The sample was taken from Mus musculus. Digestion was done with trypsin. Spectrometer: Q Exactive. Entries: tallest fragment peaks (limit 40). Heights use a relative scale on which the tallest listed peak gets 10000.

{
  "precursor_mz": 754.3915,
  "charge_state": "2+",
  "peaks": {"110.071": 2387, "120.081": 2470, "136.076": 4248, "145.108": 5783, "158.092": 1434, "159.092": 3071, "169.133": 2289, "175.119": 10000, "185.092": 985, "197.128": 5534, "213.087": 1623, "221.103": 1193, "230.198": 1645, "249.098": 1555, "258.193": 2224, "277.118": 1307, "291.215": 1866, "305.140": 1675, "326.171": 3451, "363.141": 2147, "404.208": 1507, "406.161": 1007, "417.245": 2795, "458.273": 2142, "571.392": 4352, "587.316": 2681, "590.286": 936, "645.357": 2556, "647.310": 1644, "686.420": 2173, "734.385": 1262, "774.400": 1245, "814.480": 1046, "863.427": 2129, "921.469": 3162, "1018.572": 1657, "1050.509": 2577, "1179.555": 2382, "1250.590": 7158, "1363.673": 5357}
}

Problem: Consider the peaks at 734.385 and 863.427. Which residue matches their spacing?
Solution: A difference of 129.042 is observed; it matches glutamate (E), residue mass 129.043.

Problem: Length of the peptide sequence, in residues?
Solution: 11 residues.

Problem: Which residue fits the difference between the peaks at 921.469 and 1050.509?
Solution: Gap 129.040: glutamate (E), residue mass 129.043.

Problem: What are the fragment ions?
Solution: 175.119 -> y1 +R, 417.245 -> y3 +LE, 645.357 -> y5 +VE, 774.400 -> y6 +E, 921.469 -> y7 +F, 1050.509 -> y8 +E, 1179.555 -> y9 +E, 590.286 -> y9++, 1250.590 -> y10 +A, 258.193 -> b1 +(itraq4)-I, 458.273 -> b3 +AE, 587.316 -> b4 +E, 734.385 -> b5 +F, 863.427 -> b6 +E, 158.092 -> y1-NH3, 230.198 -> a1, 277.118 -> int(EF), 406.161 -> int(EEF), 120.081 -> imm. F, 145.108 -> intact tag

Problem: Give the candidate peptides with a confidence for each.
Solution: (itraq4)-IAEEFEVELER
Posterior probability: 0.99

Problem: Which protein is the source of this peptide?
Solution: Pyruvate carboxylase, mitochondrial (Pc, Q05920), residues 1044 to 1054; the same sequence is also encoded elsewhere (other genes: 1).

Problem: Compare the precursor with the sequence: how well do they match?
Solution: The error is -0.2 ppm, given a calculated m/z of 754.3917.

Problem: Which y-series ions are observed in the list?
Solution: y1, y3, y5, y6, y7, y8, y9 and y10.